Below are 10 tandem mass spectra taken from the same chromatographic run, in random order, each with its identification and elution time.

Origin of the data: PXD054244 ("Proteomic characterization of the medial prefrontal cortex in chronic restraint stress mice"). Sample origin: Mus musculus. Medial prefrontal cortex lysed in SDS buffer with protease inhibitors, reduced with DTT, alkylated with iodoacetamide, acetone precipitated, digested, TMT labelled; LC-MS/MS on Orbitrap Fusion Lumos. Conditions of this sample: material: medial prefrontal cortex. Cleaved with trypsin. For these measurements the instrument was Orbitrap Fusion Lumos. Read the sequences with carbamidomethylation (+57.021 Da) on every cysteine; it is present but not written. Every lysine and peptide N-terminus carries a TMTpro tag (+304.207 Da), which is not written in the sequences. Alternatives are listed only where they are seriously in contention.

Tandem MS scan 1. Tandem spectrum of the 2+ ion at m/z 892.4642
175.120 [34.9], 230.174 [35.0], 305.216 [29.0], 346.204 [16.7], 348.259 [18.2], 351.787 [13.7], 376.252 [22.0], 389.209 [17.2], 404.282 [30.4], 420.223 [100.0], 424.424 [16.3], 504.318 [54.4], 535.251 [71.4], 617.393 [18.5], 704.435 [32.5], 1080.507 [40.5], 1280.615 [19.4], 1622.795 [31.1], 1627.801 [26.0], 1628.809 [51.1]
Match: AQLSPGLYDDSSAR, probability 99%
Fragment ions: 175.120 (y1) | 305.216 (intact tag) | 348.259 (a1) | 376.252 (b1) | 420.223 (y4) | 504.318 (b2) | 535.251 (y5) | 617.393 (b3) | 704.435 (b4) | 1080.507 (y10) | 1280.615 (y12)
tR = 33.2 min

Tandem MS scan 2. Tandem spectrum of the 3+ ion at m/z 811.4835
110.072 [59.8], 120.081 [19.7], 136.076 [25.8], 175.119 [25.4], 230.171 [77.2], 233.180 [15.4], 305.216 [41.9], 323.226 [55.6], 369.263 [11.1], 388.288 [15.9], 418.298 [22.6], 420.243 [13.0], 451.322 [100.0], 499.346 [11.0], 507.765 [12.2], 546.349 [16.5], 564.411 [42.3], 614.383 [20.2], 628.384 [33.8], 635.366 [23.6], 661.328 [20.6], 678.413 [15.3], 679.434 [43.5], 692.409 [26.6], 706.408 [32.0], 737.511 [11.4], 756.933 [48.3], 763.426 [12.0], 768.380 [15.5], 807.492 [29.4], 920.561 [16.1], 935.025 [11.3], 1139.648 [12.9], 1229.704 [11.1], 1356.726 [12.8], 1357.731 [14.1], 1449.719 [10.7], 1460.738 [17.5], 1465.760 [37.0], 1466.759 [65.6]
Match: KFLEEQEIQDLK, probability 99%
Fragment ions: 120.081 (immonium F) | 305.216 (intact tag) | 369.263 (b1^2) | 451.322 (y1) | 499.346 (b3^2) | 564.411 (y2) | 628.384 (b5^2) | 679.434 (y3) | 692.409 (b6^2) | 737.511 (b1) | 756.933 (b7^2) | 807.492 (y4) | 920.561 (y5) | 935.025 (b10^2)
tR = 42.2 min

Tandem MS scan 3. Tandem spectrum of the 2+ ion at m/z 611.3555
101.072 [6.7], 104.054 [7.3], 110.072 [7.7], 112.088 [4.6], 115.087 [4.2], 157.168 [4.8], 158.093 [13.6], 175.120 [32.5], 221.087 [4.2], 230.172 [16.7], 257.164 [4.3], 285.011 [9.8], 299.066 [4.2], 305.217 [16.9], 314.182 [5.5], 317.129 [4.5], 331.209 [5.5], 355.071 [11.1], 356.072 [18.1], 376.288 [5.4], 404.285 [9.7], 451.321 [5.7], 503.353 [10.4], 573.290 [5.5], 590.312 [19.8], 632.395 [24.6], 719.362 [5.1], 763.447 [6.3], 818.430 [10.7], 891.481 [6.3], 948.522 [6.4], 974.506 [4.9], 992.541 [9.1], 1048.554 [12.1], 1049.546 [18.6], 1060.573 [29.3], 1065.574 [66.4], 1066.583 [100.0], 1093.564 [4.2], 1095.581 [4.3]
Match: VVEMQGVR, probability 99%
Fragment ions: 101.072 (immonium Q) | 104.054 (immonium M) | 112.088 (immonium R-NH3) | 158.093 (y1-NH3) | 175.120 (y1) | 257.164 (y2-NH3) | 305.217 (intact tag) | 314.182 (y3-NH3) | 317.129 (MQG internal) | 331.209 (y3) | 376.288 (a1) | 404.285 (b1) | 503.353 (b2) | 573.290 (y5-NH3) | 590.312 (y5) | 632.395 (b3) | 719.362 (y6) | 763.447 (b4) | 818.430 (y7) | 891.481 (b5) | 948.522 (b6)
tR = 29.6 min

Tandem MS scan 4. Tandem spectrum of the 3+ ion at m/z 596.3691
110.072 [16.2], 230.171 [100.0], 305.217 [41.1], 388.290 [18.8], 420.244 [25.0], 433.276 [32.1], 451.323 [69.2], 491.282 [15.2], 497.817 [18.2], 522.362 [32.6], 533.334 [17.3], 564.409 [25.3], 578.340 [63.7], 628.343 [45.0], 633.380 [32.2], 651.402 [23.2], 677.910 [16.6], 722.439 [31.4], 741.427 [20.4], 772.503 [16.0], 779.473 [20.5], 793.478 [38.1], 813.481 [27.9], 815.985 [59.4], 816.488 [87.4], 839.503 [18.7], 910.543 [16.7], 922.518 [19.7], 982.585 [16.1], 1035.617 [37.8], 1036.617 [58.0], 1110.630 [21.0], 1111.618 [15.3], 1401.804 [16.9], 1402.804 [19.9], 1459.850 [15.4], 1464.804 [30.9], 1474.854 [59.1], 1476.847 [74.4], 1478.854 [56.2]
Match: QKEAAEAK, probability 99%
Fragment ions: 305.217 (intact tag) | 433.276 (b1) | 451.323 (y1) | 497.817 (b3^2) | 522.362 (y2) | 533.334 (b4^2) | 633.380 (b6^2) | 651.402 (y3) | 677.910 (y7^2) | 722.439 (y4) | 793.478 (y5) | 922.518 (y6)
tR = 21.2 min

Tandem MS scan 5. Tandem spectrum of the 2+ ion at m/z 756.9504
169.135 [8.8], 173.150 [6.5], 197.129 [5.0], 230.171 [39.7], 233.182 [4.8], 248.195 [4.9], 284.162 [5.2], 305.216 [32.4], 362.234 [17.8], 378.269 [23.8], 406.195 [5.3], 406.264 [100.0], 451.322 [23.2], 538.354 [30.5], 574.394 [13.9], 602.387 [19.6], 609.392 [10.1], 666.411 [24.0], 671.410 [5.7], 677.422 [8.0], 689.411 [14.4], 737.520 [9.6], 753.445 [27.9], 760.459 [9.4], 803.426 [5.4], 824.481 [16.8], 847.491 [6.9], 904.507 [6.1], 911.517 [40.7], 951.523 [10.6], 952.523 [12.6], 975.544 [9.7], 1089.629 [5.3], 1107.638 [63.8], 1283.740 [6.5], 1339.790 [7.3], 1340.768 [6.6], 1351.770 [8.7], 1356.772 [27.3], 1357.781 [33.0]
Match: TPVSASGASK, probability 99%
Fragment ions: 169.135 (PV-CO internal) | 197.129 (PV internal) | 284.162 (PVS internal) | 305.216 (intact tag) | 378.269 (a1) | 406.264 (b1) | 451.322 (y1) | 538.354 (y2) | 574.394 (a3) | 602.387 (b3) | 609.392 (y3) | 666.411 (y4) | 671.410 (b4-H2O) | 753.445 (y5) | 760.459 (b5) | 824.481 (y6) | 847.491 (b6) | 904.507 (b7) | 911.517 (y7) | 975.544 (b8) | 1089.629 (y9-H2O) | 1107.638 (y9)
tR = 23.4 min

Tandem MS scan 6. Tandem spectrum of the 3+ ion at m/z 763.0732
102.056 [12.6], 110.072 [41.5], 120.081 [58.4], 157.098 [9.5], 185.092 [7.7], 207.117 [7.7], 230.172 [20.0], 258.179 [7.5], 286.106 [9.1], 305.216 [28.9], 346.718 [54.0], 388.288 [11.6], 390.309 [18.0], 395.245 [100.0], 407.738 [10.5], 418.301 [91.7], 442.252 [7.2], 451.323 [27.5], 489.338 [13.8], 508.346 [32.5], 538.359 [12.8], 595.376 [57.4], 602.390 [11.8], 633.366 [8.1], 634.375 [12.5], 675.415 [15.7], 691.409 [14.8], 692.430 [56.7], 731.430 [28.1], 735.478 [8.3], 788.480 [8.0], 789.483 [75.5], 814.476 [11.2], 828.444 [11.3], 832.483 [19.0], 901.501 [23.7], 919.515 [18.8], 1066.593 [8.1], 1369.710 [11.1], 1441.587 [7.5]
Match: LPSETSFTDSEPPSGK, probability 99%
Fragment ions: 102.056 (immonium E) | 120.081 (immonium F) | 157.098 (PS-CO internal) | 185.092 (PS internal) | 305.216 (intact tag) | 346.718 (y4^2) | 390.309 (a1) | 395.245 (y5^2) | 418.301 (b1) | 451.323 (y1) | 508.346 (y2) | 595.376 (y3) | 602.390 (b3) | 692.430 (y4) | 731.430 (b4) | 789.483 (y5) | 814.476 (b5-H2O) | 832.483 (b5) | 901.501 (b6-H2O) | 919.515 (b6)
tR = 38.0 min

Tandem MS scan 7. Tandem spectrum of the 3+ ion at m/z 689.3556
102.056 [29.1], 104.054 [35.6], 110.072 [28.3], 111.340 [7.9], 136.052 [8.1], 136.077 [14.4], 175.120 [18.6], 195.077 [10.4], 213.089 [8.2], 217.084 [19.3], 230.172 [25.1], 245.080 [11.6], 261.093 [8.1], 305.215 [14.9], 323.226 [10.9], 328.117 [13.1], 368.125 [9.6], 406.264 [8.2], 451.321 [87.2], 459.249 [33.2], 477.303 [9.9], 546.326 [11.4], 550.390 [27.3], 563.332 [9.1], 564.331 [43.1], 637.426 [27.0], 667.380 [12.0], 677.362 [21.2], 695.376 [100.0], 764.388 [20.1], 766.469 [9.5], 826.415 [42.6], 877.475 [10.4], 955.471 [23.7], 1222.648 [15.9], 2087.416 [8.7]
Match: TASMMETDEESVK, probability 90%
Fragment ions: 102.056 (immonium E) | 104.054 (immonium M) | 217.084 (TD internal) | 245.080 (DE internal) | 261.093 (ME internal) | 305.215 (intact tag) | 406.264 (b1) | 451.321 (y1) | 477.303 (b2) | 546.326 (b3-H2O) | 550.390 (y2) | 564.331 (b3) | 637.426 (y3) | 667.380 (a4) | 677.362 (b4-H2O) | 695.376 (b4) | 766.469 (y4) | 826.415 (b5) | 955.471 (b6)
tR = 33.7 min

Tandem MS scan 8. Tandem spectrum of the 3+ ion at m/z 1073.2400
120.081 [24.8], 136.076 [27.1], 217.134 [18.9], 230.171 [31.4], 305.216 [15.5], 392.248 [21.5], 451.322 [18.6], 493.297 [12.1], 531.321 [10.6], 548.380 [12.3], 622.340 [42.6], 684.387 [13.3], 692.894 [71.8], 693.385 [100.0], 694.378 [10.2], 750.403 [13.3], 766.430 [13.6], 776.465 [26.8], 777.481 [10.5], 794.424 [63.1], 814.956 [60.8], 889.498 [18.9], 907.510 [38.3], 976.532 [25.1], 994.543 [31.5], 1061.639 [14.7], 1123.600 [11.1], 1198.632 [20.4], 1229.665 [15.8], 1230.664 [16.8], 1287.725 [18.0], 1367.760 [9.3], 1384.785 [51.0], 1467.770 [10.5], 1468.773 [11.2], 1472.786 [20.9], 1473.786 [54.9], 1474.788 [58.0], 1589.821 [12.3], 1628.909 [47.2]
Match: STEATLSFGYLDPFPPEERPEVK, probability 98%
Fragment ions: 120.081 (immonium F) | 136.076 (immonium Y) | 305.216 (intact tag) | 392.248 (b1) | 451.322 (y1) | 493.297 (b2) | 531.321 (y6^2) | 622.340 (b3) | 684.387 (y9-NH3^2) | 692.894 (y9^2) | 766.430 (y10^2) | 794.424 (b5) | 814.956 (y11^2) | 889.498 (b6-H2O) | 907.510 (b6) | 976.532 (b7-H2O) | 994.543 (b7) | 1061.639 (y6) | 1123.600 (b8-H2O) | 1198.632 (b9) | 1287.725 (y8) | 1367.760 (y9-NH3) | 1384.785 (y9) | 1474.788 (b11) | 1589.821 (b12) | 1628.909 (y11)
tR = 51.4 min

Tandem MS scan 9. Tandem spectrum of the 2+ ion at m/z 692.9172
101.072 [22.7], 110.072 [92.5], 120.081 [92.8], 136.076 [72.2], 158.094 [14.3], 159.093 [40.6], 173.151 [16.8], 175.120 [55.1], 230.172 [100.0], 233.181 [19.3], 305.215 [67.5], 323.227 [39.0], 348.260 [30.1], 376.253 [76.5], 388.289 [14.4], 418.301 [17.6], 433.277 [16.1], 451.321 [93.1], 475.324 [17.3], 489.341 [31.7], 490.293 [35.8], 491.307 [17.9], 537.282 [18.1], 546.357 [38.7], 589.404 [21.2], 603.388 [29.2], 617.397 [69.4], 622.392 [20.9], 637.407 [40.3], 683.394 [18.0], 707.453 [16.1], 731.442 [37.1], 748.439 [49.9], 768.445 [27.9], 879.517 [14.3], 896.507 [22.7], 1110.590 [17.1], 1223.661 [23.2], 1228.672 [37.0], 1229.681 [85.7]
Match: ALGAMWK, probability 99%
Fragment ions: 159.093 (immonium W) | 305.215 (intact tag) | 348.260 (a1) | 376.253 (b1) | 451.321 (y1) | 489.341 (b2) | 546.357 (b3) | 589.404 (a4) | 617.397 (b4) | 637.407 (y2) | 748.439 (b5) | 768.445 (y3) | 896.507 (y5)
tR = 43.8 min

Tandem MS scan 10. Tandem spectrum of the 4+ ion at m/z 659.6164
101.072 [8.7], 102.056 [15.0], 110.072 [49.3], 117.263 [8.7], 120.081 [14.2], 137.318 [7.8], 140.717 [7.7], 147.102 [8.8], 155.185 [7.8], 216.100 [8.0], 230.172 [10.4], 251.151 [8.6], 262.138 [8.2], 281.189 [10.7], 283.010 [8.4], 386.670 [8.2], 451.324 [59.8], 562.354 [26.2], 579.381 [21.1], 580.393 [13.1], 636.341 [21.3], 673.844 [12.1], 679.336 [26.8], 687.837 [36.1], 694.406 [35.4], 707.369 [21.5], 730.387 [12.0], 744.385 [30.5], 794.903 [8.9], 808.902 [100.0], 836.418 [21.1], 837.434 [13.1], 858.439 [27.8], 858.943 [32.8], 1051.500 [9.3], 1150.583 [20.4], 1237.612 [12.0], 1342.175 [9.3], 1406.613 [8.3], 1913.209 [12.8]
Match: MAEAESQVSHLEVILDQK, probability 99%
Fragment ions: 101.072 (immonium Q) | 102.056 (immonium E) | 110.072 (immonium H) | 216.100 (SQ internal) | 251.151 (HL internal) | 451.324 (y1) | 562.354 (y2-NH3) | 579.381 (y2) | 636.341 (b3) | 687.837 (b10^2) | 694.406 (y3) | 707.369 (b4) | 744.385 (b11^2) | 808.902 (b12^2) | 836.418 (b5) | 858.439 (b13^2) | 858.943 (b13^2+i) | 1051.500 (b7) | 1150.583 (b8) | 1237.612 (b9)
tR = 52.5 min